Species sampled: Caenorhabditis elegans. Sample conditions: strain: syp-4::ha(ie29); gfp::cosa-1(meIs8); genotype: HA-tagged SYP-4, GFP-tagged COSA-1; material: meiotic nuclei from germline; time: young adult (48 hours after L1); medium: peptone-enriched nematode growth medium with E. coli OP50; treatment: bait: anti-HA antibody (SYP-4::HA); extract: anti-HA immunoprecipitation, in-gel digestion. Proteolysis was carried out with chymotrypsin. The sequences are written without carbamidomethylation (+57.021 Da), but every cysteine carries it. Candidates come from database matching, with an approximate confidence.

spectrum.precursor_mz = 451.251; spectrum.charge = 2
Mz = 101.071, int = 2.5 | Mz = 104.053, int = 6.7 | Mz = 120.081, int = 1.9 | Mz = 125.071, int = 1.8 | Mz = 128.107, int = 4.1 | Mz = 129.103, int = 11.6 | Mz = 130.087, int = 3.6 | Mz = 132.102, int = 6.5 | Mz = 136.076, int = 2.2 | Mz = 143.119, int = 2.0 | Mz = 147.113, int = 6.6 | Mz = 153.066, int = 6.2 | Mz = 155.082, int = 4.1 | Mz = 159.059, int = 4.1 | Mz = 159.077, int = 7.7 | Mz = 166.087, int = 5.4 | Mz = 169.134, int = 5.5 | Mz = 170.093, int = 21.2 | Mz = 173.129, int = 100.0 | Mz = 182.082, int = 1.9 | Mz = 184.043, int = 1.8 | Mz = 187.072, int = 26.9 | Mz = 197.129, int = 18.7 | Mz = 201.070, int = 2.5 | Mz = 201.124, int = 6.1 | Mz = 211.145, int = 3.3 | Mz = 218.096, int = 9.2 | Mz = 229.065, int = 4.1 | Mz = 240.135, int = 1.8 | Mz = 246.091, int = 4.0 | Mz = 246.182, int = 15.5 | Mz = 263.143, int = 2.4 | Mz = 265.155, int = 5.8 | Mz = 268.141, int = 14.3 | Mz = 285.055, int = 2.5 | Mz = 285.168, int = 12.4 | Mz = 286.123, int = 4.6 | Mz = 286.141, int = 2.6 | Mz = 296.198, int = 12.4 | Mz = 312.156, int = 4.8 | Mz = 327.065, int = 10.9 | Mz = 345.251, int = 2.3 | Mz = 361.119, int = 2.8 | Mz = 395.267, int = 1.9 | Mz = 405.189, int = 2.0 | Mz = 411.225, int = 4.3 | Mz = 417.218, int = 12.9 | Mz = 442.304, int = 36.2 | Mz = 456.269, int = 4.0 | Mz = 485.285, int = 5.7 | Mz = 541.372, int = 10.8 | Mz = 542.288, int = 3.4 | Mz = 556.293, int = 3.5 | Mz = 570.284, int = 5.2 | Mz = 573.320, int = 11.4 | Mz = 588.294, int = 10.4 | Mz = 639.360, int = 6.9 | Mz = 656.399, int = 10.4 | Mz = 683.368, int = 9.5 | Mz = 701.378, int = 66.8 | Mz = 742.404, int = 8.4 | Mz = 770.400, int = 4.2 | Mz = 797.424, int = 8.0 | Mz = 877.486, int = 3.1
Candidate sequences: {"SIQRPGML": "almost certain"}
Modified residues: none
Molecular formula: C38H68N12O11S
Theoretical neutral mass: 900.4851 Da
Bond coverage: 5 of 7
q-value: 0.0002
Protein's organism: Caenorhabditis elegans
Cleavage: one end was not made by the enzyme
Residues whose order the peaks leave open: S1-I2, P5-G6
Marked peaks:
Mz = 101.071, int = 2.5, id = Q immonium | Mz = 104.053, int = 6.7, id = M immonium | Mz = 120.081, int = 1.9, id = none | Mz = 125.071, int = 1.8, id = none | Mz = 128.107, int = 4.1, id = none | Mz = 129.103, int = 11.6, id = none | Mz = 130.087, int = 3.6, id = none | Mz = 132.102, int = 6.5, id = y1+ | Mz = 136.076, int = 2.2, id = none | Mz = 143.119, int = 2.0, id = none | Mz = 147.113, int = 6.6, id = none | Mz = 153.066, int = 6.2, id = none | Mz = 155.082, int = 4.1, id = internal PG | Mz = 159.059, int = 4.1, id = none | Mz = 159.077, int = 7.7, id = none | Mz = 166.087, int = 5.4, id = none | Mz = 169.134, int = 5.5, id = none | Mz = 170.093, int = 21.2, id = none | Mz = 173.129, int = 100.0, id = a2+ | Mz = 182.082, int = 1.9, id = none | Mz = 184.043, int = 1.8, id = none | Mz = 187.072, int = 26.9, id = none | Mz = 197.129, int = 18.7, id = none | Mz = 201.070, int = 2.5, id = none | Mz = 201.124, int = 6.1, id = b2+ | Mz = 211.145, int = 3.3, id = none | Mz = 218.096, int = 9.2, id = none | Mz = 229.065, int = 4.1, id = none | Mz = 240.135, int = 1.8, id = none | Mz = 246.091, int = 4.0, id = none | Mz = 246.182, int = 15.5, id = none | Mz = 263.143, int = 2.4, id = y2+ | Mz = 265.155, int = 5.8, id = none | Mz = 268.141, int = 14.3, id = none | Mz = 285.055, int = 2.5, id = none | Mz = 285.168, int = 12.4, id = internal QR | Mz = 286.123, int = 4.6, id = internal PGM | Mz = 286.141, int = 2.6, id = none | Mz = 296.198, int = 12.4, id = none | Mz = 312.156, int = 4.8, id = b3-NH3+ | Mz = 327.065, int = 10.9, id = none | Mz = 345.251, int = 2.3, id = none | Mz = 361.119, int = 2.8, id = none | Mz = 395.267, int = 1.9, id = none | Mz = 405.189, int = 2.0, id = none | Mz = 411.225, int = 4.3, id = none | Mz = 417.218, int = 12.9, id = y4+ | Mz = 442.304, int = 36.2, id = none | Mz = 456.269, int = 4.0, id = none | Mz = 485.285, int = 5.7, id = b4+ | Mz = 541.372, int = 10.8, id = none | Mz = 542.288, int = 3.4, id = none | Mz = 556.293, int = 3.5, id = y5-NH3+ | Mz = 570.284, int = 5.2, id = none | Mz = 573.320, int = 11.4, id = y5+ | Mz = 588.294, int = 10.4, id = none | Mz = 639.360, int = 6.9, id = b6+ | Mz = 656.399, int = 10.4, id = none | Mz = 683.368, int = 9.5, id = none | Mz = 701.378, int = 66.8, id = y6+ | Mz = 742.404, int = 8.4, id = a7+ | Mz = 770.400, int = 4.2, id = b7+ | Mz = 797.424, int = 8.0, id = none | Mz = 877.486, int = 3.1, id = none